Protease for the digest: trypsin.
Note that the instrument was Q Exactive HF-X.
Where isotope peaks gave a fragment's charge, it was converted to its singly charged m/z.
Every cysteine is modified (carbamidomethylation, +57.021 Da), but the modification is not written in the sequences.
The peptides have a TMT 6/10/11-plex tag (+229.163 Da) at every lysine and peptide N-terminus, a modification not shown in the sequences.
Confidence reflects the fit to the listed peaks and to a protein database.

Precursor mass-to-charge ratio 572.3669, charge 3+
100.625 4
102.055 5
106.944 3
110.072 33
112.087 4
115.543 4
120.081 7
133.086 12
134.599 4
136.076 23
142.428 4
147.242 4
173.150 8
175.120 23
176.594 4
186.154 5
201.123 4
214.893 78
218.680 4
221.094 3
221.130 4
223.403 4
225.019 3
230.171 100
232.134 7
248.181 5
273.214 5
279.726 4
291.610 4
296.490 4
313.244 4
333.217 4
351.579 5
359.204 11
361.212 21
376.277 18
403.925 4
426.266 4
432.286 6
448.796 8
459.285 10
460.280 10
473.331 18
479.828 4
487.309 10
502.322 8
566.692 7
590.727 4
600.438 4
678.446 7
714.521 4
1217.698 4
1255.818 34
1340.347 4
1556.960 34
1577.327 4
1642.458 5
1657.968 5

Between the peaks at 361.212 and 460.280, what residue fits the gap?
The interval measures 99.068 and matches valine (V), residue mass 99.068.

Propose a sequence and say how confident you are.
1. MVPISKQPK (0.99)

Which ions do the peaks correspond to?
230.171 is whole tag; 333.217 is a1; 361.212 is b1; 376.277 is y1; 432.286 is a2; 460.280 is b2; 473.331 is y2; 479.828 is y4 2+; 566.692 is precursor-NH3 3+; 1255.818 is y7